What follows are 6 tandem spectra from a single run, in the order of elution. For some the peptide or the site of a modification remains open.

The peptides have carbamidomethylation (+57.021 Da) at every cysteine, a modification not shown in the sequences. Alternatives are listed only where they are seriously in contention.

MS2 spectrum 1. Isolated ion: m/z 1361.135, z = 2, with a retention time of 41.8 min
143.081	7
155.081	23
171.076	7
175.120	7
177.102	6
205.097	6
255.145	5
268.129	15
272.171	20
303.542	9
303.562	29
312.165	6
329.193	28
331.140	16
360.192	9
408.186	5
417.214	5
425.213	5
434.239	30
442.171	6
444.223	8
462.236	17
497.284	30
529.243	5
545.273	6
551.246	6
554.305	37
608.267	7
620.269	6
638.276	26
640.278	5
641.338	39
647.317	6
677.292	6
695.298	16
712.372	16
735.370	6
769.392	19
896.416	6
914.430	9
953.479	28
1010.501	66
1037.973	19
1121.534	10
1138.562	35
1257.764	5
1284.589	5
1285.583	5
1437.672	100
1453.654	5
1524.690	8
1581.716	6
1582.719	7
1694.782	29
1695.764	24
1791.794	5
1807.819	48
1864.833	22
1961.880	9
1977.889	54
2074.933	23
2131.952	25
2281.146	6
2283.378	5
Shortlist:
#1 GFSGLQGPP(+15.99)GP(+15.99)P(+15.99)GSP(+15.99)GEQGPSGASGPAGPR: 75%
Labelled peaks: y16 (1437.672) | y12 (1010.501) | y22 (1977.889) | y20 (1807.819) | y7 (641.338) | y6 (554.305) | y13 (1138.562) | y5 (497.284) | a5 (434.239) | y19 (1694.782) | y3 (329.193) | y11 (953.479) | y24 (2131.952) | internal-GP (155.081) | y23 (2074.933) | y21 (1864.833) | y2 (272.171) | y9 (769.392) | y23²⁺ (1037.973) | b5 (462.236) | b4-H2O (331.140) | y8 (712.372) | internal-GPP(+15.99) (268.129) | y13-NH3 (1121.534) | b10 (914.430) | b5-H2O (444.223) | y17 (1524.690) | internal-P(+15.99)G (171.076) | y1 (175.120) | y18 M+1 (1582.719) | internal-P(+15.99)G-CO (143.081) | b2 (205.097) | y18 (1581.716) | y3-NH3 (312.165) | b10-H2O (896.416) | a2 (177.102) | b7 (647.317) | internal-PP(+15.99)GP(+15.99)P(+15.99)G (551.246) | b14 M+1 (1285.583) | y2-NH3 (255.145) | b14 (1284.589)

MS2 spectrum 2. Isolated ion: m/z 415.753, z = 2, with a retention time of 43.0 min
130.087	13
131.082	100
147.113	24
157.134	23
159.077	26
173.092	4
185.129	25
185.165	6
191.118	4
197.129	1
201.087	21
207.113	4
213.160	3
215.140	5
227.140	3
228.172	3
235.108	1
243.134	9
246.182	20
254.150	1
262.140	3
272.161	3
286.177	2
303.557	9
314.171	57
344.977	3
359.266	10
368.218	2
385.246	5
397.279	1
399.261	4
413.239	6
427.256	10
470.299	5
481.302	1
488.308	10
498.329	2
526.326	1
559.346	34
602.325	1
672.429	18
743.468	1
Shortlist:
#1 SALAELVK: 99%
Mods: none; Theoretical neutral mass: 829.4909 Da; Explained intensity: 90%; Species: Equus caballus; Specificity: one end was not made by the enzyme
Labelled peaks: a2 (131.082) | internal-LAE (314.171) | y5 (559.346) | b2 (159.077) | internal-AL (185.129) | y1 (147.113) | internal-AL-CO (157.134) | internal-AE (201.087) | y2 (246.182) | y6 (672.429) | y1-NH3 (130.087) | y3 (359.266) | internal-LAEL (427.256) | y4 (488.308) | internal-EL (243.134) | internal-AELV (413.239) | internal-LV-CO (185.165) | internal-EL-CO (215.140) | y4-H2O (470.299) | internal-AE-CO (173.092) | internal-LV (213.160) | b3 (272.161) | y2-H2O (228.172) | b3-H2O (254.150) | y7 (743.468)

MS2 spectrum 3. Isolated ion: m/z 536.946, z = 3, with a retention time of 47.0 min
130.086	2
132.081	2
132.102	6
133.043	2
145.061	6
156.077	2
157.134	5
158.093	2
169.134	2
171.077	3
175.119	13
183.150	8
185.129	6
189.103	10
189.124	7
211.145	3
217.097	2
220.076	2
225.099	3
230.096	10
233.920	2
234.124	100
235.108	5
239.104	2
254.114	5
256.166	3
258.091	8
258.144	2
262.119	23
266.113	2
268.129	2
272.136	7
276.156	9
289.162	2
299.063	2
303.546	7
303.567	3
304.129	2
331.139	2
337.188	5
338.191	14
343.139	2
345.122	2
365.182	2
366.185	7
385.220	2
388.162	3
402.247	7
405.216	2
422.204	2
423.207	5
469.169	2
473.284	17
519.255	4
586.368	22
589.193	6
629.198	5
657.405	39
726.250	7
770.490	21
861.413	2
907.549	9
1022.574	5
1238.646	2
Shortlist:
#1 LPCSEN(+0.98)HLALALNR: 98%
Mods: deamidation on N6; Theoretical neutral mass: 1607.8090 Da; Explained intensity: 38%; Species: Equus caballus
Labelled peaks: y6 (657.405) | y5 (586.368) | y7 (770.490) | y4 (473.284) | y1 (175.119) | y8 (907.549) | a2 (183.150) | y3 (402.247) | internal-PCSEN(+0.98)H (726.250) | y2-NH3 (272.136) | internal-PCSEN(+0.98) (589.193) | y9 (1022.574) | b2 (211.145) | internal-ALA (256.166) | y2 (289.162) | internal-SEN(+0.98)H (469.169) | y1-NH3 (158.093) | y11 (1238.646) | imm. C(cam) (133.043) | internal-PCS (345.122) | y3-NH3 (385.220)

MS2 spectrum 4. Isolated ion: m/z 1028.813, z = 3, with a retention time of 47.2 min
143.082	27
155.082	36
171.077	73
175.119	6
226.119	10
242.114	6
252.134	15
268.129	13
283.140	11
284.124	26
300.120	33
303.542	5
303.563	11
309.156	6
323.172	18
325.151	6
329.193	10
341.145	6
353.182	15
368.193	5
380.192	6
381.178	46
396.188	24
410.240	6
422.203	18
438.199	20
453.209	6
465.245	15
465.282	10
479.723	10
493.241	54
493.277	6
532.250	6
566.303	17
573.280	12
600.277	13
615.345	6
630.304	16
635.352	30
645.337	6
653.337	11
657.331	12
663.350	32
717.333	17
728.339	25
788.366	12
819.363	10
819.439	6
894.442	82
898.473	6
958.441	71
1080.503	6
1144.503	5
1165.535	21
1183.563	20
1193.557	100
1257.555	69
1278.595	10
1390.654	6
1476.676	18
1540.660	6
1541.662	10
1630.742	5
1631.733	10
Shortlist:
#1 GLP(+15.99)GPPGAP(+15.99)GPQGFQGPPGEP(+15.99)GEP(+15.99)GASGPM(+15.99)GPR: 35%
#2 GLPGPP(+15.99)GAP(+15.99)GPQGFQGPPGEP(+15.99)GEP(+15.99)GASGPM(+15.99)GPR: 5%
The doubt is over which residue is modified.
Labelled peaks, assuming the first: y13-CH4SO (1193.557) | y10-CH4SO (894.442) | y10 (958.441) | y13 (1257.555) | internal-P(+15.99)GPPGA (493.241) | internal-PPGE (381.178) | internal-GEP(+15.99) (300.120) | b8 (663.350) | a8 (635.352) | internal-PGE (284.124) | internal-P(+15.99)GPQ (396.188) | b4-H2O (323.172) | y16-CH4SO (1476.676) | internal-P(+15.99)GPPG (422.203) | y7 (717.333) | y6-CH4SO (566.303) | y6 (630.304) | internal-GPP (252.134) | internal-P(+15.99)GPQGF (600.277) | internal-P(+15.99)GP (268.129) | y5 (573.280) | y8 (788.366) | y7-CH4SO (653.337) | internal-GPQ (283.140) | y10²⁺ (479.723) | internal-PGA (226.119) | y3 (329.193) | y17²⁺ (819.363) | y16 M+1 (1541.662) | y18-CH4SO M+1 (1631.733) | internal-GPPG (309.156) | internal-GAP(+15.99) (242.114) | internal-QGPP (380.192) | y1 (175.119) | internal-P(+15.99)GPQG (453.209) | y16 (1540.660) | b15 (1390.654) | y12-CH4SO (1080.503) | b8-H2O (645.337) | y12 (1144.503) | y18-CH4SO (1630.742)

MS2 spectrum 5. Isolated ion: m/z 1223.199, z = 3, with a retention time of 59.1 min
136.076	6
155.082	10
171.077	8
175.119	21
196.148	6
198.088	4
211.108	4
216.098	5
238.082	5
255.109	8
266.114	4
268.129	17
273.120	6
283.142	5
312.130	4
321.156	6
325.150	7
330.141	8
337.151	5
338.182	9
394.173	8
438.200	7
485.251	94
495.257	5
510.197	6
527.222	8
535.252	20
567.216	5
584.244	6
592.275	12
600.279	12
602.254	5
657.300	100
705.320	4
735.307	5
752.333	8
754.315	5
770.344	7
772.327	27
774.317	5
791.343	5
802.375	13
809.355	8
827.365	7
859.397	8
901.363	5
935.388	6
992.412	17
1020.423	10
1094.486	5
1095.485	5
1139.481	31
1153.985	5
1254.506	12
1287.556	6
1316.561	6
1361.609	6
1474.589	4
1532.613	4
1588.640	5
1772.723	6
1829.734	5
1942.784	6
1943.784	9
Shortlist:
#1 GSQGSQGPAGP(+15.99)PGPP(+15.99)GP(+15.99)PGPP(+15.99)GPSGGGYDFGYDGDFYR: 25%
#2 GSQGSQGPAGPP(+15.99)GP(+15.99)PGP(+15.99)PGPP(+15.99)GPSGGGYDFGYDGDFYR: 25%
#3 GSQGSQGPAGP(+15.99)PGP(+15.99)PGPP(+15.99)GPP(+15.99)GPSGGGYDFGYDGDFYR: 25%
The doubt is over which residue is modified.
Labelled peaks, assuming the first: y5 (657.300) | y3 (485.251) | y9 (1139.481) | y6 (772.327) | y1 (175.119) | internal-P(+15.99)PGPP(+15.99)G (535.252) | internal-GP(+15.99)P (268.129) | y8 (992.412) | y10 (1254.506) | y4 (600.279) | internal-GP (155.082) | y19²⁺ (1020.423) | y2 (338.182) | y18 M+1 (1943.784) | b3-H2O (255.109) | b10-H2O (809.355) | internal-GP(+15.99) (171.077) | b4 (330.141) | b9-H2O (752.333) | b6-H2O (527.222) | internal-GP(+15.99)PG (325.150) | b9 (770.344) | b10 (827.365) | internal-P(+15.99)GP(+15.99)PG (438.200) | y7 (935.388) | b7-H2O (584.244) | y18 (1942.784) | y25²⁺ (1287.556) | b3 (273.120) | y2-NH3 (321.156) | imm. Y (136.076) | b16 (1361.609) | y16 (1772.723) | y14 (1588.640) | internal-QGP (283.142) | internal-SQ (216.098) | y17 (1829.734) | b13 M+1 (1095.485) | b13 (1094.486) | y6-H2O (754.315) | b7 (602.254) | y22²⁺ (1153.985) | internal-SQ-H2O (198.088) | y12 (1474.589) | b4-H2O (312.130) | internal-P(+15.99)P (211.108)

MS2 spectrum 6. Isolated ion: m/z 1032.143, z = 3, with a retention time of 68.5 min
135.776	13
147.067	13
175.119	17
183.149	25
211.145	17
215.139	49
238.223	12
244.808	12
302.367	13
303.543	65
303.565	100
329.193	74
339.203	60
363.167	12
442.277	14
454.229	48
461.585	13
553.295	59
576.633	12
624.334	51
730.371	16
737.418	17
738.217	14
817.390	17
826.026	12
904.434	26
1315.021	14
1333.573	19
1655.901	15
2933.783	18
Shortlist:
#1 EIPIQDVAIQDFTCEGNEESSCQLGPR as its M+2 isotope: 90%
Mods: only the fixed ones; Theoretical neutral mass: 3091.3863 Da; Explained intensity: 53%; Species: Equus caballus
Labelled peaks: y3 (329.193) | internal-PIQ (339.203) | internal-PIQDV (553.295) | internal-PIQDVA (624.334) | a2 (215.139) | internal-PIQD (454.229) | y8 (904.434) | y12 (1333.573) | y1 (175.119) | y7 (817.390) | y6 (730.371) | y4 (442.277)

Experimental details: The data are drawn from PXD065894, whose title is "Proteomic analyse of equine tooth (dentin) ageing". This sample is of Equus caballus origin. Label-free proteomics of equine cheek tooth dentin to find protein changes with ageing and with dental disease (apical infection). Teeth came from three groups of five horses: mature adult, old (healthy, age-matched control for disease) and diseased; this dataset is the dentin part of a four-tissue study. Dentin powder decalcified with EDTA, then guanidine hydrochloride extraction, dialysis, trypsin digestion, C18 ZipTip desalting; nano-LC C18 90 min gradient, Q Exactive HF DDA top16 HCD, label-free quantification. Recorded for this sample: material: dentin. The protein sample was treated with trypsin for digestion. Source instrument: Q Exactive HF.